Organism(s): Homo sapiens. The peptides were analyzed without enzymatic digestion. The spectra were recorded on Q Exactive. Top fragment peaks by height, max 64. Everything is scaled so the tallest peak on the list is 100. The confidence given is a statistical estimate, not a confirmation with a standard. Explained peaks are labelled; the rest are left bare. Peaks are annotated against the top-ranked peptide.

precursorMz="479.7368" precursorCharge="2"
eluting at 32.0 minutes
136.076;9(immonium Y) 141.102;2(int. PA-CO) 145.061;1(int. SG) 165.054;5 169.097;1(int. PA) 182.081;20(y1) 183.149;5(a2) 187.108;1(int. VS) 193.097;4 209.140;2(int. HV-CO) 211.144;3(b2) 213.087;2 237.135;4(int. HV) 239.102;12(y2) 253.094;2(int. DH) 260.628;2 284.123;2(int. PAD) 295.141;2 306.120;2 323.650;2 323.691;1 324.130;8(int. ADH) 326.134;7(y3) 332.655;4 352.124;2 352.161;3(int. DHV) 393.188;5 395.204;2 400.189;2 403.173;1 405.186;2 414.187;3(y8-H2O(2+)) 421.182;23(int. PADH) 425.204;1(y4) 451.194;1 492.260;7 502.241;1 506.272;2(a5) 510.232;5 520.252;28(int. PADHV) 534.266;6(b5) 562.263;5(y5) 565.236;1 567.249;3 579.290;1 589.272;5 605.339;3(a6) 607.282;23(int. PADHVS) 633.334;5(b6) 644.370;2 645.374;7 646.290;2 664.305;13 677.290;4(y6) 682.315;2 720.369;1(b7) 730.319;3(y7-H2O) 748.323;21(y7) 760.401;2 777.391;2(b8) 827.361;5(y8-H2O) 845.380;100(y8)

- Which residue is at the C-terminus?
  The residue is tyrosine (Y).

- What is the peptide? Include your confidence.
  LPADHVSGY
Conf.: almost certain, 99%

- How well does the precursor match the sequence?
  The calculated m/z comes out at 479.7351, for an error of +3.6 ppm.

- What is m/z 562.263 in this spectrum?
  The m/z 562.263 peak is y5, meaning the last 5 residues (HVSGY), charge 1+.